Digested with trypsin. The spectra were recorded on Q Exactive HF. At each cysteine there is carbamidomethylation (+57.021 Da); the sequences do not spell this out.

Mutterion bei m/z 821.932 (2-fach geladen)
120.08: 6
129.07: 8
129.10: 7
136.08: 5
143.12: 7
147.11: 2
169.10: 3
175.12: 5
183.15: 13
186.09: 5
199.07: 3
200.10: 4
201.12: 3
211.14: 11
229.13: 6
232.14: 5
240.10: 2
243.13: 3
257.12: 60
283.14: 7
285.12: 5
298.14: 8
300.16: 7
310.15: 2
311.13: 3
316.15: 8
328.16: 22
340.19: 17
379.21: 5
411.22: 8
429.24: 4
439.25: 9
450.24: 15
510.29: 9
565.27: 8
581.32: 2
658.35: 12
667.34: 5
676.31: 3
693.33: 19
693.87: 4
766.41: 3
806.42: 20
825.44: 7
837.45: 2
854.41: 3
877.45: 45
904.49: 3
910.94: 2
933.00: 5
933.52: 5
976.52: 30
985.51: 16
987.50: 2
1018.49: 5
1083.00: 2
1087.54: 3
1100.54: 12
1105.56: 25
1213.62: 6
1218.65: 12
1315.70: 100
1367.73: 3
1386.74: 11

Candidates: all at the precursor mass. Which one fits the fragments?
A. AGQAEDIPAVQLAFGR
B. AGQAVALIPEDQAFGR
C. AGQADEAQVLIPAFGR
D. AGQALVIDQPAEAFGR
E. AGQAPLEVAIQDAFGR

Choose E, AGQAPLEVAIQDAFGR. Looking at matched b and y ions, we get 11 for A, 12 for B, 11 for C, 11 for D and 21 for E.

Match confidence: firm
Interpreted peaks: y1 175.12 | y2 232.14 | y3 379.21 | y4 450.24 | y5 565.27 | y6 693.33 | y7 806.42 | y8 877.45 | y9 976.52 | y10 1105.56 | y11 1218.65 | y12 1315.70 | y12(2+) 658.35 | y13 1386.74 | y13(2+) 693.87 | b2 129.07 | b3 257.12 | b4 328.16 | b7 667.34 | b8 766.41 | b9 837.45 | y6-NH3 676.31 | y10-H2O 1087.54 | b3-NH3 240.10 | b4-H2O 310.15 | b4-NH3 311.13 | a3 229.13 | a4 300.16 | int(AP) 169.10 | int(PL-CO) 183.15 | int(GQ) 186.09 | int(QA) 200.10 | int(PL) 211.14 | int(LE) 243.13 | int(PLE) 340.19 | int(APLE) 411.22 | int(PLEV) 439.25 | int(PLEVA) 510.29 | imm(F) 120.08